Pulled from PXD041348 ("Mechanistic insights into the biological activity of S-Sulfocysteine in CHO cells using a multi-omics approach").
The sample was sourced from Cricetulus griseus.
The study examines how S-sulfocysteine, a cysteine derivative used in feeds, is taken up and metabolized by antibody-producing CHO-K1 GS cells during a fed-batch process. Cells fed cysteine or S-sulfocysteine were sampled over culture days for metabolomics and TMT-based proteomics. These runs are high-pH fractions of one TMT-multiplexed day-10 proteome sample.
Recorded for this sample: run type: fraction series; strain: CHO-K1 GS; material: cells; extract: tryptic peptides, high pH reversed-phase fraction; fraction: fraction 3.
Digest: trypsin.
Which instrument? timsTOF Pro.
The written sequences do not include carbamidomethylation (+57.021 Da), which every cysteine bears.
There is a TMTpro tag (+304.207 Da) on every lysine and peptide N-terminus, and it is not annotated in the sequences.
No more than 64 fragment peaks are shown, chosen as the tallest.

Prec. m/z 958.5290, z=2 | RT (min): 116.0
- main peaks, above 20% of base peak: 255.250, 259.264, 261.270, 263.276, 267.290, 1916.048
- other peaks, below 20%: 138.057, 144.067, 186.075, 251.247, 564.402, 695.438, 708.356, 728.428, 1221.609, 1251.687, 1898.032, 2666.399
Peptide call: DLCTENAIMLK
Conf.: uncertain
Lower-ranked matches: none found
Matched peaks:
mz,ion
564.402,y2
695.438,y3
1221.609,b8
1916.048,precursor